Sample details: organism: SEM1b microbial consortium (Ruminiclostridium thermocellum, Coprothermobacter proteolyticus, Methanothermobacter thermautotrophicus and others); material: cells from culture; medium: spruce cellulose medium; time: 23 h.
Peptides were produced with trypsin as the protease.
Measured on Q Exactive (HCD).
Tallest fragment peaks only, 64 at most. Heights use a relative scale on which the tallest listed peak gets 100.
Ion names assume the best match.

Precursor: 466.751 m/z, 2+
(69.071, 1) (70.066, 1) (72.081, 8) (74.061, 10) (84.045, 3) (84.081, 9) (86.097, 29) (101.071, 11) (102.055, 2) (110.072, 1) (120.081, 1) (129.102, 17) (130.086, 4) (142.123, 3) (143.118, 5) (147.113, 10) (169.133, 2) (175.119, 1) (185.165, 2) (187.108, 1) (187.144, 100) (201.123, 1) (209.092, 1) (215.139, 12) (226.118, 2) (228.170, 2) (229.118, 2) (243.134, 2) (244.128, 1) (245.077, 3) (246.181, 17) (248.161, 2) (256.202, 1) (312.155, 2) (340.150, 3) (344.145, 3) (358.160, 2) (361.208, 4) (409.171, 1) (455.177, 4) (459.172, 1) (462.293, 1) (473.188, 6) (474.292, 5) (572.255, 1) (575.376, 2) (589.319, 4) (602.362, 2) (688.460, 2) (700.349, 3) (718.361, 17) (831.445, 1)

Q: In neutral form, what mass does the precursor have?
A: It is 931.487 Da, since (m/z − 1.00728) × 2 gives that value.

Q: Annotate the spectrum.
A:
  187.144 a_2
  86.097 imm(L/I)
  129.102 y_1-H2O
  718.361 y_6
  246.181 y_2
  215.139 b_2
  147.113 y_1
  74.061 a_1
  84.081 imm(K-NH3)
  72.081 imm(V)
  473.188 int. EDID
  474.292 y_4
  361.208 y_3
  589.319 y_5
  130.086 y_1-NH3
  245.077 int. ED
  84.045 imm(E-H2O)
  344.145 int. DID
  700.349 y_6-H2O
  340.150 int. IED-H2O
  229.118 int. DI
  358.160 int. IED
  243.134 int. IE
  228.170 y_2-H2O
  102.055 imm(E)
  201.123 int. DI-CO
  831.445 y_7

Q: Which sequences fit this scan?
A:
- TIEDIDVK, 0.99